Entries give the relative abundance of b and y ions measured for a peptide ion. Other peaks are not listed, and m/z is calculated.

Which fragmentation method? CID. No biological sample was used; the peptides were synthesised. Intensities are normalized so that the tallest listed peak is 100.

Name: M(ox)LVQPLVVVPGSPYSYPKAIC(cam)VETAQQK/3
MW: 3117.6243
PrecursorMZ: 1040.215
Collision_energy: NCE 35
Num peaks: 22
360.195 6 b3
488.254 5 b4
686.866 2 y12^2+
698.391 2 b6
768.398 2 y13^2+
797.459 7 b7
896.527 5 b8
941.972 3 y16^2+
963.456 3 y8
985.488 2 y17^2+
995.596 9 b9
1013.999 5 y18^2+
1022.053 6 b19^2+
1062.525 44 y19^2+
1112.059 23 y20^2+
1161.594 38 y21^2+
1211.128 13 y22^2+
1267.670 5 y23^2+
1316.196 100 y24^2+
1372.725 11 y12
1380.225 24 y25^2+
1429.760 6 y26^2+

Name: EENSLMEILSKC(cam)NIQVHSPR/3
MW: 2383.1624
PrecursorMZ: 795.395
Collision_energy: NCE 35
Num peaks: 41
259.092 1 b2
272.172 3 y2
298.169 2 y5^2+
359.204 10 y3
362.198 1 y6^2+
373.135 2 b3
418.741 3 y7^2+
460.167 2 b4
496.263 15 y4
555.777 17 y9^2+
573.251 4 b5
595.331 12 y5
619.825 15 y10^2+
637.818 2 b11^2+
663.341 40 y11^2+
717.834 5 b12^2+
719.883 24 y12^2+
723.390 23 y6
774.855 5 b13^2+
776.425 60 y13^2+
831.397 7 b14^2+
833.335 3 b7
836.474 5 y7
840.946 44 y14^2+
895.427 4 b15^2+
906.466 100 y15^2+
944.961 3 b16^2+
946.419 3 b8
950.517 6 y8
963.008 35 y16^2+
1006.524 22 y17^2+
1013.490 12 b17^2+
1057.006 5 b18^2+
1059.503 3 b9
1063.546 38 y18^2+
1105.533 4 b19^2+
1110.547 5 y9
1128.067 1 y19^2+
1146.535 1 b10
1274.630 1 b11
1325.674 1 y11

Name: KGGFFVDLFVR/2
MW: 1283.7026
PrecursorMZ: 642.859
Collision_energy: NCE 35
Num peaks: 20
186.124 1 b2
243.145 3 b3
274.187 4 y2
374.721 1 y6^2+
390.214 12 b4
421.256 12 y3
506.269 1 b9^2+
534.340 100 y4
537.282 12 b5
636.350 13 b6
649.367 32 y5
748.435 52 y6
751.377 60 b7
864.461 8 b8
895.504 66 y7
1011.530 9 b9
1042.572 12 y8
1099.594 26 y9
1110.598 13 b10
1156.615 97 y10

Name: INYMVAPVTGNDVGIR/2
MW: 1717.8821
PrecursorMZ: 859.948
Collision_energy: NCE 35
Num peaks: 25
345.224 3 y3
391.198 5 b3
444.293 2 y4
522.238 2 b4
559.320 2 y5
599.333 2 y12^2+
621.307 11 b5
664.853 3 y13^2+
673.363 2 y6
692.344 21 b6
730.384 8 y7
746.385 9 y14^2+
789.396 1 b7
803.406 1 y15^2+
831.432 13 y8
888.465 4 b8
930.500 1 y9
989.512 3 b9
1027.553 100 y10
1098.590 58 y11
1197.659 12 y12
1275.604 1 b12
1328.699 3 y13
1374.672 2 b13
1544.778 1 b15

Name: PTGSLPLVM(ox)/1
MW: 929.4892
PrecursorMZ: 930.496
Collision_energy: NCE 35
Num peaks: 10
265.122 3 y2
343.161 1 b4
456.245 9 b5
475.258 100 y4
553.298 2 b6
588.343 6 y5
666.382 10 b7
732.396 3 y7
765.451 56 b8
833.444 1 y8

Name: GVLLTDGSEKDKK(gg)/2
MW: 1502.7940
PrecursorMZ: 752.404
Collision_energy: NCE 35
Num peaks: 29
261.156 23 y1
270.181 21 b3
383.265 8 b4
389.251 21 y2
424.727 3 y6^2+
453.238 7 y7^2+
484.313 7 b5
504.278 18 y3
510.751 5 y8^2+
561.275 18 y9^2+
599.340 14 b6
617.817 44 y10^2+
622.330 2 b12^2+
632.373 24 y4
656.361 8 b7
674.359 71 y11^2+
723.894 24 y12^2+
743.393 93 b8
761.415 8 y5
848.447 15 y6
872.436 4 b9
905.469 100 y7
1000.531 5 b10
1020.496 46 y8
1115.558 29 b11
1121.543 70 y9
1234.627 14 y10
1243.653 44 b12
1347.711 2 y11

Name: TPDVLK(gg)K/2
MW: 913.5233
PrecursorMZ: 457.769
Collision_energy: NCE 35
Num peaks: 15
147.113 4 y1
199.108 16 b2
301.205 2 y4^2+
314.135 11 b3
358.719 4 y5^2+
384.716 9 b6^2+
389.251 17 y2
407.245 100 y6^2+
413.203 20 b4
502.335 42 y3
526.287 10 b5
601.403 17 y4
716.430 40 y5
768.425 5 b6
813.483 3 y6

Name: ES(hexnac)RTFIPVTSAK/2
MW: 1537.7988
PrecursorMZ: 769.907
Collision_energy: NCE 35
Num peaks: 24
218.150 1 y2
305.182 10 y3
406.230 20 y4
420.161 1 b2
505.298 3 y5
560.330 4 y10^2+
567.295 3 b8^2+
576.262 2 b3
602.351 86 y6
661.335 2 b10^2+
677.310 3 b4
696.854 3 b11^2+
705.385 100 y11^2+
715.435 6 y7
824.378 7 b5
862.503 3 y8
937.463 85 b6
963.551 9 y9
1034.515 2 b7
1119.652 4 y10
1133.584 28 b8
1234.631 15 b9
1321.663 11 b10
1392.701 22 b11

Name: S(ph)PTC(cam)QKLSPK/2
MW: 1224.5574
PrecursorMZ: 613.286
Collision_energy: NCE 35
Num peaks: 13
244.166 9 y2
331.198 12 y3
430.737 5 y7^2+
444.282 3 y4
481.260 97 y8^2+
491.707 2 b8^2+
529.787 100 y9^2+
572.377 3 y5
700.435 4 y6
782.290 1 b6
860.466 9 y7
895.374 4 b7
982.406 4 b8

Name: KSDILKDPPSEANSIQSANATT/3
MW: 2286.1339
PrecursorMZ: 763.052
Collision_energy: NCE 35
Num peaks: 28
400.729 4 b7^2+
444.245 4 b4
541.298 2 b10^2+
557.329 4 b5
564.262 4 y6
605.819 13 b11^2+
641.338 11 b12^2+
685.424 9 b6
692.321 11 y7
698.359 22 b13^2+
741.875 31 b14^2+
798.417 27 b15^2+
800.451 22 b7
862.447 33 b16^2+
865.913 7 y17^2+
892.437 4 y9
897.504 7 b8
905.963 11 b17^2+
922.455 7 y18^2+
941.481 31 b18^2+
978.997 2 y19^2+
998.503 27 b19^2+
1006.480 4 y10
1034.021 100 b20^2+
1036.511 40 y20^2+
1077.517 4 y11
1080.027 7 y21^2+
1084.545 47 b21^2+

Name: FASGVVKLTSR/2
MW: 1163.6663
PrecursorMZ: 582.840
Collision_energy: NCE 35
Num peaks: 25
175.119 5 y1
219.113 7 b2
262.151 4 y2
302.692 1 y5^2+
306.145 3 b3
345.203 5 b7^2+
352.227 5 y6^2+
363.199 21 y3
401.745 2 b8^2+
430.272 18 y8^2+
452.269 1 b9^2+
462.235 15 b5
473.788 100 y9^2+
476.283 38 y4
509.306 33 y10^2+
561.303 12 b6
604.378 50 y5
689.398 2 b7
703.446 76 y6
802.515 16 y7
859.536 13 y8
903.530 2 b9
946.568 26 y9
990.562 4 b10
1017.605 2 y10

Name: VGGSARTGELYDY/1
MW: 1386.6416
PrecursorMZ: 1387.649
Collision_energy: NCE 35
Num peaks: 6
528.289 1 b6
815.401 8 b9
1087.505 1 y9
1091.548 3 b11
1206.575 100 b12
1231.559 4 y11

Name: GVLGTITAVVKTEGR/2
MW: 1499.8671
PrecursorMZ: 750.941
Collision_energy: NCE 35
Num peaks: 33
232.140 7 y2
270.181 2 b3
327.203 2 b4
361.183 4 y3
428.250 5 b5
430.253 1 y8^2+
462.231 24 y4
480.777 4 y9^2+
537.319 8 y10^2+
541.334 3 b6
587.843 8 y11^2+
590.326 29 y5
616.354 38 y12^2+
635.374 2 b13^2+
642.382 3 b7
663.885 18 b14^2+
672.896 75 y13^2+
689.394 42 y6
713.419 5 b8
722.430 9 y14^2+
788.462 39 y7
812.488 5 b9
859.500 43 y8
911.556 5 b10
960.547 100 y9
1039.651 1 b11
1073.631 32 y10
1140.699 4 b12
1174.679 9 y11
1231.700 16 y12
1269.741 10 b13
1326.763 2 b14
1344.785 4 y13